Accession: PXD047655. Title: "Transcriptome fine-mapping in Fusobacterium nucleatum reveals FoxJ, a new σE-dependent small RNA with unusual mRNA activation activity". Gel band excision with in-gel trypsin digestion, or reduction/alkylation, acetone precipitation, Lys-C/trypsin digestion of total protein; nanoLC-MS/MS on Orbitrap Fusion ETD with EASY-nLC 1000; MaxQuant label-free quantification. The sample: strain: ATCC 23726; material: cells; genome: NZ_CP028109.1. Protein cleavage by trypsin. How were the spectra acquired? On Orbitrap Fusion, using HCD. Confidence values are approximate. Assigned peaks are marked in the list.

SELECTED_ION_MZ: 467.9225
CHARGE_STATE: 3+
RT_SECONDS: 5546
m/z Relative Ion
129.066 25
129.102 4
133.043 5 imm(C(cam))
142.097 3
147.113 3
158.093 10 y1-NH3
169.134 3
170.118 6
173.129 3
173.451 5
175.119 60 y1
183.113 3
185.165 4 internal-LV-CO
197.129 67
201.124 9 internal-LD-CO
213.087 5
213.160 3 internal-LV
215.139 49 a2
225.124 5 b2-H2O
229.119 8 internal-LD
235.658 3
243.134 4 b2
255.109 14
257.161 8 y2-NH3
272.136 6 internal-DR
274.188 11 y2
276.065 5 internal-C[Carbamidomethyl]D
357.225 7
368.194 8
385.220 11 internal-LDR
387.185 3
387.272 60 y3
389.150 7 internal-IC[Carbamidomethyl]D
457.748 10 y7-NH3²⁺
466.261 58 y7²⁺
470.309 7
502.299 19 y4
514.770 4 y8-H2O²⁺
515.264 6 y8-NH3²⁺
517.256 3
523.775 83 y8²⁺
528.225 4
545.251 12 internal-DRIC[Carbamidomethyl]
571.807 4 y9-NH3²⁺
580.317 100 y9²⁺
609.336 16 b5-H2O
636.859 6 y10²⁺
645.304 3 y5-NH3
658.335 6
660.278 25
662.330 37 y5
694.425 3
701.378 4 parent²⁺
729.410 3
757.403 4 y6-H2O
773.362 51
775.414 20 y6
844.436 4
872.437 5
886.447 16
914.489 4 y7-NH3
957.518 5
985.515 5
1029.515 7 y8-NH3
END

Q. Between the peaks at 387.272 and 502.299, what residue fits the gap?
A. A residue mass of 115.027, that of aspartate (D), matches the observed gap of 115.027.

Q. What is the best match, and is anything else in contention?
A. EILDRIC[Carbamidomethyl]DLVR
Probability: 99%

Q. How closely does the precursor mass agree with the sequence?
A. The computed m/z is 467.9221; the error is therefore +0.8 ppm.

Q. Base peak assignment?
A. At m/z 580.317: y9²⁺, corresponding to the last 9 residues (LDRICDLVR), charge 2+.

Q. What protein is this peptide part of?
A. Isoleucine--tRNA ligase (ileS, Q8RH47), residues 488 to 498.

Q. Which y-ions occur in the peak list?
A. y1, y2, y3, y4, y5, y6, y7, y8, y9 and y10.